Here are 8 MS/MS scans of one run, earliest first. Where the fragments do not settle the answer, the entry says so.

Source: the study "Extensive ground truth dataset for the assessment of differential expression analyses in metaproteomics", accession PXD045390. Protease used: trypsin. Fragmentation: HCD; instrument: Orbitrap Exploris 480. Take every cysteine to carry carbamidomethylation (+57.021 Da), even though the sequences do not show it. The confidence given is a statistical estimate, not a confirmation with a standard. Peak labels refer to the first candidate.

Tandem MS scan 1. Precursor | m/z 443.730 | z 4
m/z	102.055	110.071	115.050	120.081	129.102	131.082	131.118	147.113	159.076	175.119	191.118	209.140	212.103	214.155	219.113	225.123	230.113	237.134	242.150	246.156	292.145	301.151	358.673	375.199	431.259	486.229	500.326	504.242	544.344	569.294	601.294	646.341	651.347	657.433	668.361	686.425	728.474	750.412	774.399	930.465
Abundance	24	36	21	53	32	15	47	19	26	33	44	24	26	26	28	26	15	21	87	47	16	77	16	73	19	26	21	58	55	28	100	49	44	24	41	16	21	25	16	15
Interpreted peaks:
* 175.119 = y1 +R
* 246.156 = y2 +A
* 375.199 = y3 +E
* 504.242 = y4 +E
* 601.294 = y5 +P
* 301.151 = y5(2+)
* 242.150 = b2 +IQ
* 486.229 = y4-H2O
* 292.145 = y5-H2O(2+)
* 225.123 = b2-NH3
* 214.155 = a2
* 102.055 = imm E
* 110.071 = imm H
* 120.081 = imm F
Leading candidate: IQIFSHKDTTPEEAR [90%]
Another precursor seems to contribute: ASAIIAAAAK/2 at m/z 443.77, with y1 147.113, b2 159.076, b3 230.113, y5 431.259, y6 544.344, y7 657.433

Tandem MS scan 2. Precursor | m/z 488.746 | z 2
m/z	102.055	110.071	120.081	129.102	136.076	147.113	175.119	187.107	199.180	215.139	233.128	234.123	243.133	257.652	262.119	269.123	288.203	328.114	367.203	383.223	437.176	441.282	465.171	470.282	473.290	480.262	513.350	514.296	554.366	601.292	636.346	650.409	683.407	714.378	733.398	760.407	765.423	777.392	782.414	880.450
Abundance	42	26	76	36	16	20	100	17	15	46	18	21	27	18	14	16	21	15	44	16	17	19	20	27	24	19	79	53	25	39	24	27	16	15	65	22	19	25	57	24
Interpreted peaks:
* 175.119 = y1 +R
* 760.407 = y6
* 120.081 = imm F
Leading candidate: TDFNNLPR [65%] / NFLPAEER picked at isotope +1 [5%]
Another precursor seems to contribute: KALQIEPGNPEIR/3 at m/z 488.94, with y2 288.203, b4 441.282, y4 514.296, b5 554.366, b6 683.407, y7 782.414

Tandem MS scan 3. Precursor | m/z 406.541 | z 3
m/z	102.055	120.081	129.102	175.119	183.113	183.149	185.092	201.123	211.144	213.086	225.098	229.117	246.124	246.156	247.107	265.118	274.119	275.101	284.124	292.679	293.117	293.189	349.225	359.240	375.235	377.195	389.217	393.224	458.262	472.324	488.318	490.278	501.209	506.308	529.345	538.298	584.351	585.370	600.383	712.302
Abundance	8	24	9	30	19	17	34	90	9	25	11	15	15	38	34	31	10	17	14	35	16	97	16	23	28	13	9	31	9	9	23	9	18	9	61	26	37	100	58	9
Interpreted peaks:
* 175.119 = y1 +R
* 246.156 = y2 +A
* 393.224 = y3 +F
* 506.308 = y4 +L
* 225.098 = b2 +SH
* 501.209 = b4 +FE
* 712.302 = b6 +PN
* 102.055 = imm E
* 120.081 = imm F
Leading candidate: SHFEPNLFAR [99%]
Another precursor seems to contribute: DPAGLLAR/2 at m/z 406.74, with b2 213.086, b3 284.124, y3 359.240, y4 472.324, y5 529.345, y6 600.383

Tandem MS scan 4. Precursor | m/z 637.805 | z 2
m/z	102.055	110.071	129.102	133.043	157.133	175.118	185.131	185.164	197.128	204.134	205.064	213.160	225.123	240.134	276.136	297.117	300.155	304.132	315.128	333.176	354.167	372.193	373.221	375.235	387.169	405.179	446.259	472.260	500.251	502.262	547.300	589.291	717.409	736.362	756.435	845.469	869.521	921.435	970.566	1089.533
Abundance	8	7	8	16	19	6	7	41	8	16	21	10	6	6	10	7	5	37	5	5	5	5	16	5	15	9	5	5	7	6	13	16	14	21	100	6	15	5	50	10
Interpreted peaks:
* 175.118 = y1 +R
* 373.221 = y3 +PT
* 502.262 = y4 +E
* 589.291 = y5 +S
* 736.362 = y6 +F
* 921.435 = y8 +GQ
* 225.123 = b2 +[-17.0265]-QI
* 354.167 = b3 +E
* 197.128 = a2
* 102.055 = imm E
Leading candidate: [-17.0265]-QIEGQFSEPTR [99%]
Another precursor seems to contribute: M[+15.9949]GVTLPQGVLSR/2 at m/z 637.35, with b2 205.064, b3 304.132, y3 375.235, b4 405.179, y7 756.435, y8 869.521, y9 970.566

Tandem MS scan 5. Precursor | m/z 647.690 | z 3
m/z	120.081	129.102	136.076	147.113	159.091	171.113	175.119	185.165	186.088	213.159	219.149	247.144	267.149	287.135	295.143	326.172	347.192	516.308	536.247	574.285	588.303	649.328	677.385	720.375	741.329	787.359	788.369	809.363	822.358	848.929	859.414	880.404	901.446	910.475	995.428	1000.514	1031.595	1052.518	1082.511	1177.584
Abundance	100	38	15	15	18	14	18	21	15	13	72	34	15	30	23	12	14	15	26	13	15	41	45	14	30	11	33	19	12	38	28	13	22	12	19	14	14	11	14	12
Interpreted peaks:
* 147.113 = y1 +K
* 1031.595 = y9
* 516.308 = y9(2+)
* 677.385 = y13(2+)
* 588.303 = b5
* 910.475 = b9
* 129.102 = y1-H2O
* 287.135 = internal GTQ
* 120.081 = imm F
Leading candidate: FPTEIPPGAPGTQVVFRK [60%]

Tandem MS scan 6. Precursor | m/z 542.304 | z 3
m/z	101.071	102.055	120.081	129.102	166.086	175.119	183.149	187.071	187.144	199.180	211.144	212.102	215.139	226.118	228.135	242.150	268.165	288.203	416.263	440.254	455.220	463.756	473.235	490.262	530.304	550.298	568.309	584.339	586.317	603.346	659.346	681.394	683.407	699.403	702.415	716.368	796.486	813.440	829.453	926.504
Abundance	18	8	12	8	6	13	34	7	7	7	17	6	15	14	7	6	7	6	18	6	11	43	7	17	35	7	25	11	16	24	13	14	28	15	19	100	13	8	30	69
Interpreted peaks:
* 175.119 = y1 +R
* 288.203 = y2 +L
* 416.263 = y4 +GA
* 530.304 = y5 +N
* 659.346 = y6 +E
* 716.368 = y7 +G
* 829.453 = y8 +L
* 926.504 = y9 +P
* 463.756 = y9(2+)
* 473.235 = b5
* 586.317 = b6 +I
* 699.403 = b7 +I
* 226.118 = b3-H2O
* 455.220 = b5-H2O
* 568.309 = b6-H2O
* 681.394 = b7-H2O
* 183.149 = internal IP-CO
* 187.071 = internal GE
* 187.144 = internal TI-CO
* 211.144 = internal IP
* 215.139 = internal TI
* 228.135 = internal VQ
* 242.150 = internal GAL
* 268.165 = internal PLG
* 101.071 = imm Q
* 102.055 = imm E
Leading candidate: GSVQTIIPLGENGALR [99%]
Another precursor seems to contribute: AGKVDLVLQVLSAQGK/3 at m/z 542.66, with y5 490.262, b6 584.339, y6 603.346, b7 683.407, y7 702.415

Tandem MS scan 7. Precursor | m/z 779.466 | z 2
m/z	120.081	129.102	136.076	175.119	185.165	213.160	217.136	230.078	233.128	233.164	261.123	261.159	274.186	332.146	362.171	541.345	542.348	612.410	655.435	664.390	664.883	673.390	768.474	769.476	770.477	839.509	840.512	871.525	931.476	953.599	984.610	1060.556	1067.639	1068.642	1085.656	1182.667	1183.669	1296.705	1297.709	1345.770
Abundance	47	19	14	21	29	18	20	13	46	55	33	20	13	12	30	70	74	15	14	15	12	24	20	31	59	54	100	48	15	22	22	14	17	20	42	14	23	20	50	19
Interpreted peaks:
* 612.410 = y6
* 770.477 = y8 +GT
* 871.525 = y9 +T
* 984.610 = y10 +L
* 1085.656 = y11 +T
* 1345.770 = y13 +PY
* 673.390 = y13(2+)
* 213.160 = b2 +IV
* 129.102 = y1-H2O
* 1067.639 = y11-H2O
* 664.390 = y13-H2O(2+)
* 664.883 = y13-NH3(2+)
* 185.165 = a2
* 362.171 = internal PYT
* 136.076 = imm Y
* 1068.642 = y11-H2O M+1
Leading candidate: IVPYTLTGTPIALAK [90%]

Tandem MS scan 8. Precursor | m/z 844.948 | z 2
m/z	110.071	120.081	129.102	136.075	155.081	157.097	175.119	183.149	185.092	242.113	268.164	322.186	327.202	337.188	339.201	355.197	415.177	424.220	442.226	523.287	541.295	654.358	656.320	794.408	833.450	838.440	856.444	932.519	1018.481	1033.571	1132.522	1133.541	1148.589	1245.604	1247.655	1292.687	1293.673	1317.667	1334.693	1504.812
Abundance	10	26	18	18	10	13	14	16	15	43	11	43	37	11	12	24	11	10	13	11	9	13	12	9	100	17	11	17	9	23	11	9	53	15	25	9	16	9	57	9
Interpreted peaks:
* 175.119 = y1 +R
* 322.186 = y2 +F
* 833.450 = y7
* 932.519 = y8 +V
* 1033.571 = y9 +T
* 1148.589 = y10 +D
* 1247.655 = y11 +V
* 1334.693 = y12 +S
* 1504.812 = y14 +GL
* 185.092 = b2 +SP
* 242.113 = b3 +G
* 355.197 = b4 +L
* 442.226 = b5 +S
* 541.295 = b6 +V
* 656.320 = b7 +D
* 856.444 = b9 +TV
* 1317.667 = y12-NH3
* 337.188 = b4-H2O
* 424.220 = b5-H2O
* 523.287 = b6-H2O
* 838.440 = b9-H2O
* 157.097 = a2
* 327.202 = a4
* 155.081 = internal PG
* 268.164 = internal PGL
* 120.081 = imm F
Leading candidate: SPGLSVDTVPVSLDFR [99%]